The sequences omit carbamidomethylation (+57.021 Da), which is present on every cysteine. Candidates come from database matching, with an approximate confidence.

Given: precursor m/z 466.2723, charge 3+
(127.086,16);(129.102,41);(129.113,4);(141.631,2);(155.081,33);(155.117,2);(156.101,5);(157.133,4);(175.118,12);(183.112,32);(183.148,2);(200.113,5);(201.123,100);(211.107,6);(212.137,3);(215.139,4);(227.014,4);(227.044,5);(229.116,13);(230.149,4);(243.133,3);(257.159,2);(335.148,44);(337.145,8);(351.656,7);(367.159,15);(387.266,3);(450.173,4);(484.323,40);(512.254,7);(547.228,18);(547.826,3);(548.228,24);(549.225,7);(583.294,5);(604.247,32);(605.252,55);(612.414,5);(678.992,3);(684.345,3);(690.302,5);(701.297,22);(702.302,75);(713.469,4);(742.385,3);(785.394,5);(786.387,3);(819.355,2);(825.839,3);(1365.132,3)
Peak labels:
  129.113 immonium R
  175.118 y(1)
  200.113 b(1)
  257.159 y(2)-NH3
  387.266 y(3)
  484.323 y(4)
  512.254 b(5)
  583.294 b(6)
  612.414 y(5)
  684.345 b(7)
  713.469 y(6)
  785.394 b(8)
What it could be:
- [+43.0058]-RPGSAATTKPIVR - very weak
Observed mass: 1395.795 Da

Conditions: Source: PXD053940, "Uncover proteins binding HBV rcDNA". Sample organism: Homo sapiens. Sample details: strain: HepG2-NTCP-K7; material: cell extract; time: 5 min; extract: streptavidin bead pull-down, urea elution. Proteolysis: trypsin. Spectra were acquired by HCD fragmentation; the instrument was Orbitrap Exploris 480.